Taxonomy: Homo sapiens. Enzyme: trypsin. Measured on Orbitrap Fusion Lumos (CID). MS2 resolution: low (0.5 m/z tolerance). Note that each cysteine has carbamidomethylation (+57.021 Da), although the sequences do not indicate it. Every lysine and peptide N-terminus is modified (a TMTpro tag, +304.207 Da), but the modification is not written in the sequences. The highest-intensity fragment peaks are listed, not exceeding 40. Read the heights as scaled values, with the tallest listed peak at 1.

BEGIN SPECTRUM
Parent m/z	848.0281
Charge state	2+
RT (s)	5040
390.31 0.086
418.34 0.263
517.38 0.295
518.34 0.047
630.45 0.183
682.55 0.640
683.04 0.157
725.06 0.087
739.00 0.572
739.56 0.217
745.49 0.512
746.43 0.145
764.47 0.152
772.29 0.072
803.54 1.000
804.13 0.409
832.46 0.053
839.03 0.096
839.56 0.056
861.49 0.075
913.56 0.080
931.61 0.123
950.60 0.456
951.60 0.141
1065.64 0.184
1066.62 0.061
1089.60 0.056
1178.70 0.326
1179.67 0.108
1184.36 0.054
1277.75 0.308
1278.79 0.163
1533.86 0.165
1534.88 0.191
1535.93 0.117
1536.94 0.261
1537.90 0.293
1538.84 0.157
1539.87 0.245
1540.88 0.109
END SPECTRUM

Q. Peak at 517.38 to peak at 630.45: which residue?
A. The spacing comes out at 113.07. That corresponds to leucine or isoleucine (L/I), residue mass 113.08.

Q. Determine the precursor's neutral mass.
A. It comes to 1694.042 Da, via (m/z − 1.00728) × 2.

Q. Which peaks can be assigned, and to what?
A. 764.47 y_4, 950.60 y_6 +SV, 1065.64 y_7 +D, 1178.70 y_8 +L, 1277.75 y_9 +V, 418.34 b_1 +L, 517.38 b_2 +V, 630.45 b_3 +L, 745.49 b_4 +D, 832.46 b_5 +S, 931.61 b_6 +V, 682.55 b_7(2+) +K, 739.00 b_8(2+) +L, 803.54 b_9(2+) +E, 913.56 b_6-H2O, 390.31 a_1, 839.03 parent-H2O(2+), 518.34 b_2 M+1, 746.43 b_4 M+1, 951.60 y_6 M+1, 1066.62 y_7 M+1, 1179.67 y_8 M+1, 1278.79 y_9 M+1

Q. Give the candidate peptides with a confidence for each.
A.
* LVLDSVKLEA, 99%

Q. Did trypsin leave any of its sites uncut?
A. 1 left uncut: after K7.

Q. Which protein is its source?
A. Tubulin-specific chaperone A (TBCA, O75347), residues 99 to 108.

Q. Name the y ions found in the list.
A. y4, y6, y7, y8 and y9.

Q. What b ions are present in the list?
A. b1, b2, b3, b4, b5, b6, b7, b8 and b9.